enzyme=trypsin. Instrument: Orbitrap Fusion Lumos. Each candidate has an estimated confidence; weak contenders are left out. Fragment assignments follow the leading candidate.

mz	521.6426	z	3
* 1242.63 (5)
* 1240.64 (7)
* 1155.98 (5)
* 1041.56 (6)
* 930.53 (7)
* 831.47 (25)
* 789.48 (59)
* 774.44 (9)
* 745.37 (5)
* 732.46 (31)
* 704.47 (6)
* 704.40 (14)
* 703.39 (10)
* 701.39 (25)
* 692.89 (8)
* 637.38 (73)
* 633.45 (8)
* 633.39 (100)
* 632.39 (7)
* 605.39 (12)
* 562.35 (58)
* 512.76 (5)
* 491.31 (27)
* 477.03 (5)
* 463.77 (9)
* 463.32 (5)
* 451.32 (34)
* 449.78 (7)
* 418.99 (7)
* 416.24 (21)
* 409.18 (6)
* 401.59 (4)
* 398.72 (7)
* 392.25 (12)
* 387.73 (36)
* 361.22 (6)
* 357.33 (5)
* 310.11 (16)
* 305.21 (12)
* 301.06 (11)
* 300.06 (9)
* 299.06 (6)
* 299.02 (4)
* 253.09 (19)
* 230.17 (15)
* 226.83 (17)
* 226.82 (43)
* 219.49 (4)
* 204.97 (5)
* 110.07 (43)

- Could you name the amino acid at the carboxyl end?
  K = lysine.

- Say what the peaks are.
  {"451.32": "y1", "637.38": "y3", "774.44": "y4", "387.73": "y4^2", "831.47": "y5", "416.24": "y5^2", "930.53": "y6", "392.25": "b1", "491.31": "b2", "562.35": "b3", "633.39": "b4", "732.46": "b5", "789.48": "b6", "463.77": "b7^2", "1041.56": "b8", "463.32": "a2", "605.39": "a4", "253.09": "HD internal", "310.11": "GHD internal", "409.18": "VGHD internal", "110.07": "H immonium", "305.21": "tag ion"}

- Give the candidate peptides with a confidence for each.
  [TMTpro]-SVAAVGHDAK[TMTpro] [high]

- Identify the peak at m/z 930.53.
  m/z 930.53 corresponds to y6, i.e. the last 6 residues (VGHDAK), charge 1+.

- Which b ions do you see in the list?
  b1, b2, b3, b4, b5, b6, b7 and b8.

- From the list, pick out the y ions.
  y1, y3, y4, y5 and y6.

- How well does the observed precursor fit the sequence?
  theoretical_mz=521.6431; error=-0.9 ppm.